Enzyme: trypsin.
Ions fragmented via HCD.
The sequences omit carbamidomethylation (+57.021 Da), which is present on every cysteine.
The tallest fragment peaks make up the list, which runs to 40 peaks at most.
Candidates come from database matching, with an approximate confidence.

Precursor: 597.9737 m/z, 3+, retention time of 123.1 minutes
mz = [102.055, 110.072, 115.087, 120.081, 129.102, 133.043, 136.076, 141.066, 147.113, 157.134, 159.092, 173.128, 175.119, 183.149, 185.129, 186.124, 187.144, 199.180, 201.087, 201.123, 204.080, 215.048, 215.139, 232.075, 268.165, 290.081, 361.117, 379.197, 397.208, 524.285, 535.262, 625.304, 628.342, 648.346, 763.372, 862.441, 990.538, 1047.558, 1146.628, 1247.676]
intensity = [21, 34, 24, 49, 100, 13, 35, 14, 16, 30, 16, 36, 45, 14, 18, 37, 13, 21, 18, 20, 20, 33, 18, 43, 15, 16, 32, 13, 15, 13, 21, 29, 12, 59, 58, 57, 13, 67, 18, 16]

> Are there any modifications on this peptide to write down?
No modifications to list.

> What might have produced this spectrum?
ACEAITVGKVDLSSWR - 99%

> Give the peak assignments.
immonium E = 102.055, immonium C(cam) = 133.043, int AI-CO = 157.134, immonium W = 159.092, int TV-CO = 173.128, y1 = 175.119, int AI = 185.129, int GK = 186.124, int IT-CO = 187.144, int EA = 201.087, int TV = 201.123, a2 = 204.080, int IT = 215.139, b2 = 232.075, int CE = 290.081, b3 = 361.117, y9²⁺ = 524.285, y4 = 535.262, y5 = 648.346, y6 = 763.372, y7 = 862.441, y8 = 990.538, y9 = 1047.558, y10 = 1146.628, y11 = 1247.676

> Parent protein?
Guanine nucleotide-binding protein-like 1 (GNL1, P36915), residues 293 to 308.

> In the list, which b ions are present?
b2 and b3.

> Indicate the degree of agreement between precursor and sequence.
Calculated m/z 597.9734 implies an error of +0.4 ppm.